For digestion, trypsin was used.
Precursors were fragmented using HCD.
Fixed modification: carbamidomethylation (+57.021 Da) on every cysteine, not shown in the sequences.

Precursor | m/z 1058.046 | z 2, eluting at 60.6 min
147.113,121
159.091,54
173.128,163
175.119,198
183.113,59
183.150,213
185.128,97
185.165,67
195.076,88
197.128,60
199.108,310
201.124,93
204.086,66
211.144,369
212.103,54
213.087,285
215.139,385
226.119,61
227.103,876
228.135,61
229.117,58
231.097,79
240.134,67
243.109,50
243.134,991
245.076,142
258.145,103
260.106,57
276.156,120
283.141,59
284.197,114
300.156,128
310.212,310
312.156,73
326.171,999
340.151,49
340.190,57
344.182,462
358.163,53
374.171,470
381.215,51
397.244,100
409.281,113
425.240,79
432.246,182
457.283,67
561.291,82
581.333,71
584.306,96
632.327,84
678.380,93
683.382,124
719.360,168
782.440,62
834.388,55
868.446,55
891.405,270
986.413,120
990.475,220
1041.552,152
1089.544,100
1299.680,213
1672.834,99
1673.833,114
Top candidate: IETVPEFPLVVGDSAEGVEK
Confidence: firm, 99%
Modifications: none
Molecular formula: C95H151N21O33
Calculated mass: 2114.0783 Da
Share of listed intensity explained: 80%
Backbone bonds with an ion: 14 of 19
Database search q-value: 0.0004
Neutral mass: 2114.077 Da
Peak assignments: y1 = 147.113 | TV-CO internal = 173.128 | TV-H2O internal = 183.113 | PL-CO internal = 183.150 | VP internal = 197.128 | PE-CO internal = 199.108 | TV internal = 201.124 | PL internal = 211.144 | ET-H2O internal = 213.087 | a2 = 215.139 | PE internal = 227.103 | VE internal = 229.117 | ET internal = 231.097 | b2 = 243.134 | y2-H2O = 258.145 | y2 = 276.156 | PLV internal = 310.212 | b3-H2O = 326.171 | b3 = 344.182 | PEF internal = 374.171 | PLVV internal = 409.281 | b4-H2O = 425.240 | y4 = 432.246 | FPLV internal = 457.283 | y5 = 561.291 | PLVVGD internal = 581.333 | PEFPL internal = 584.306 | y6 = 632.327 | PEFPLV internal = 683.382 | y7 = 719.360 | y8 = 834.388 | y9 = 891.405 | y10 = 990.475 | y11 = 1089.544 | y13 = 1299.680 | y16 = 1672.834 | y16 13C = 1673.833